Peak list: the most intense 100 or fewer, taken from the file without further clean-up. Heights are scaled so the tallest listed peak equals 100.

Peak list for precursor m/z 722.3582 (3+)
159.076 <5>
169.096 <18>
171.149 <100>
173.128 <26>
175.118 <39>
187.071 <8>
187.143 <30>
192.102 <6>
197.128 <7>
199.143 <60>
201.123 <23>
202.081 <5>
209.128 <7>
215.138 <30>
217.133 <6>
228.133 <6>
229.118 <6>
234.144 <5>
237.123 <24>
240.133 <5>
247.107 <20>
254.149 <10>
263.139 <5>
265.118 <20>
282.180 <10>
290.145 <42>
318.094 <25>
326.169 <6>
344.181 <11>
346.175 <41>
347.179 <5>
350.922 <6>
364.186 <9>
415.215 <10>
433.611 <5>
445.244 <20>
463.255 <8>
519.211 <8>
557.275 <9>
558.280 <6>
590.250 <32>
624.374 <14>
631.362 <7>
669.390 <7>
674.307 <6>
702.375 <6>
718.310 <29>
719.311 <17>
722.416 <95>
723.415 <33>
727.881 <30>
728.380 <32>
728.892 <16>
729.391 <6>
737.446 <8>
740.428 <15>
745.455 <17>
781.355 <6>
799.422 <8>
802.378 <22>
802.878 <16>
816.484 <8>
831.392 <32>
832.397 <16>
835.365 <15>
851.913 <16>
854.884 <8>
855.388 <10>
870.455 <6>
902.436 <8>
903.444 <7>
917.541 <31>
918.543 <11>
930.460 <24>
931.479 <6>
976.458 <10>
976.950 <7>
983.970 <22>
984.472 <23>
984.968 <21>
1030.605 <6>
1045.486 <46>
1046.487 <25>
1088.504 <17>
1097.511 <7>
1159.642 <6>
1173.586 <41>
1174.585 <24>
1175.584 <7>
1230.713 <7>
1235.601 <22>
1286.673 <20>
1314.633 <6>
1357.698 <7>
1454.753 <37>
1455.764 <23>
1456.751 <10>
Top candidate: VVYTVC(mmts)PALKDVIQANDDR [90%]
Modified residues: methylthio (MMTS) blocking on C6
Monoisotopic mass: 2164.0657 Da
Mass error: -5.9 ppm
Backbone bonds with an ion: 16 of 18
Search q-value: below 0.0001
Protein: Multisite-specific tRNA:(cytosine-C(5))-methyltransferase (NCL1, P38205)
Taxon: Saccharomyces cerevisiae
Order taken from the database: N16-D17
Annotation:
y1	175.12
y2	290.15
y4	519.21
y5	590.25
y6	718.31
y7	831.39
y8	930.46
y9	1045.49
y10	1173.59
y11	1286.67
y12	1357.70
y13	1454.75
y13^2+	727.88
y14^2+	802.38
y15^2+	851.91
y16^2+	902.44
y17^2+	983.97
b2	199.14
b4	463.26
b11	1235.60
b4-H2O	445.24
a2	171.15
int PA	169.10
int TV-CO	173.13
int TV	201.12
int YT-CO	237.12
int YT-H2O	247.11
int VY	263.14
int YT	265.12
int PAL	282.18
int C(mmts)PA	318.09
int VYT-H2O	346.18
int VYT	364.19
int VYT-H2O isotope	347.18
y6 isotope	719.31
y13^2+ isotope	728.38
y14^2+ isotope	802.88
y7 isotope	832.40
y17^2+ isotope	984.47
y17^2+ 2nd isotope	984.97
y9 isotope	1046.49
y10 isotope	1174.59
y10 2nd isotope	1175.58
y13 isotope	1455.76

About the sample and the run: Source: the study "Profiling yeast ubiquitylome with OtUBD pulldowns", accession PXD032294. The origin of the sample is Saccharomyces cerevisiae. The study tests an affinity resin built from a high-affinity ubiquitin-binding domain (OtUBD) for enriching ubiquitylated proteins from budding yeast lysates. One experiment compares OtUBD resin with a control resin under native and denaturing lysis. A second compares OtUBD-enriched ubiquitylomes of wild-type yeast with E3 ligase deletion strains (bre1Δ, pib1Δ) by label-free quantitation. Sample conditions: material: whole cell lysate, affinity pulldown eluate; medium: YPD; time: mid-exponential phase. The peptides result from digestion with trypsin. MS used: Q Exactive.